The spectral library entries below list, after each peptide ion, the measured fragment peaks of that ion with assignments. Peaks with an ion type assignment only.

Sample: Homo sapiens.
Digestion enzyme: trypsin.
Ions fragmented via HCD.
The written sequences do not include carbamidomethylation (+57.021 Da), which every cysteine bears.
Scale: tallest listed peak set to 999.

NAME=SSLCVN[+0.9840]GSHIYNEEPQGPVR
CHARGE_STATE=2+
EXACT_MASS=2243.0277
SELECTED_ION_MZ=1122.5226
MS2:
133.043=150 [immonium C(cam)],
175.119=155 [y1+],
223.155=59 [internal-HI-CO],
226.118=56 [internal-PQ],
251.150=60 [internal-HI],
260.106=54 [internal-CV],
270.145=230 [b3-H2O+],
274.122=68 [internal-LC],
282.120=77 [internal-GSH],
288.155=68 [b3+],
354.213=74 [y3-NH3+],
371.239=56 [y3+],
375.133=94 [internal-CVN[+0.9840]],
380.193=49 [internal-PQGP],
395.204=70 [internal-GSHI],
397.146=53 [internal-N[+0.9840]GSH],
411.236=81 [y4-NH3+],
420.189=62 [a4+],
428.261=176 [y4+],
448.185=174 [b4+],
636.343=103 [y6-NH3+],
653.372=857 [y6+],
719.854=75 [y12++],
782.414=249 [y7+],
791.886=56 [y14++],
849.388=43 [y15++],
911.456=139 [y8+],
915.399=137 [a9+],
925.383=183 [b9-H2O+],
943.390=228 [b9+],
1025.499=322 [y9+],
1028.481=108 [a10+],
1056.478=156 [b10+],
1113.513=56 [parent-H2O++],
1114.012=119 [parent-NH3++],
1188.563=999 [y10+],
1219.543=93 [b11+],
1301.647=470 [y11+],
1438.707=254 [y12+],
1462.621=67 [b13+],
1525.734=79 [y13+],
1582.762=203 [y14+],
1591.664=84 [b14+],
1697.787=271 [y15+],
1796.845=91 [y16+]
Match confidence: 99%